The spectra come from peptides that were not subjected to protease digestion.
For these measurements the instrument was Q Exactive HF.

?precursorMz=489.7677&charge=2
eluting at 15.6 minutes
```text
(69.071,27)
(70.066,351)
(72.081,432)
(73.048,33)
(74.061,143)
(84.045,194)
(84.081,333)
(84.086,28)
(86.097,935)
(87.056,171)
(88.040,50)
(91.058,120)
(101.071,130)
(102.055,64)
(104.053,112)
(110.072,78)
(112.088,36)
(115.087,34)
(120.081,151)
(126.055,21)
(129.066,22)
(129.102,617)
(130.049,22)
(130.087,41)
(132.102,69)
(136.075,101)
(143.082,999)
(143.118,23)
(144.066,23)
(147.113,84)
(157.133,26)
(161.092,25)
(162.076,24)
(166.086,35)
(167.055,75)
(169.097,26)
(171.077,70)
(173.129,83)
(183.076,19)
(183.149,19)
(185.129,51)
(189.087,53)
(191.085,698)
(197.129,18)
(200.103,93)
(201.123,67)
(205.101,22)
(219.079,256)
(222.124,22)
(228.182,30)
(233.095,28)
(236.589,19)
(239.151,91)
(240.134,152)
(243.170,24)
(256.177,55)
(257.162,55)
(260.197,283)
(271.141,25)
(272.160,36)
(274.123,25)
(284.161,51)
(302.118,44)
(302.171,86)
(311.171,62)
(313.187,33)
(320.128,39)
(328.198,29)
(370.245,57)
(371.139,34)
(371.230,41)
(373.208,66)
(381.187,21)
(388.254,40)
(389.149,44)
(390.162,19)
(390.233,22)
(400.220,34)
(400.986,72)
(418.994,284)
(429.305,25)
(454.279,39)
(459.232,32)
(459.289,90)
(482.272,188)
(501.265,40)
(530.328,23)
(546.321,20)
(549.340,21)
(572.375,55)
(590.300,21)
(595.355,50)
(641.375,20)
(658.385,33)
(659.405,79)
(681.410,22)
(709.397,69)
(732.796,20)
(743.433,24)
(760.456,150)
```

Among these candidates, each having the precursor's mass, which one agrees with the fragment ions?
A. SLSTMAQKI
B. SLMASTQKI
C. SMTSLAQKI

C, SMTSLAQKI.

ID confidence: 99%
Annotation: y(1) (132.10); y(2) (260.20); y(3) (388.25); y(4) (459.29); y(5) (572.38); y(6) (659.41); y(7) (760.46); b(2) (219.08); b(3) (320.13); y(2)-17 (243.17); y(3)-18 (370.25); y(3)-17 (371.23); y(7)-17 (743.43); b(3)-18 (302.12); b(4)-18 (389.15); a(2) (191.09); internal-SLA (272.16); internal-TSL-18 (284.16); internal-TSL (302.17); internal-LAQ (313.19); internal-AQK (328.20); internal-TSLA (373.21); internal-SLAQ (400.22); Imm-T (74.06); Imm-Q-17 (84.05); Imm-K-17 (84.08); Imm-L/I (86.10); Imm-Q (101.07); Imm-M (104.05)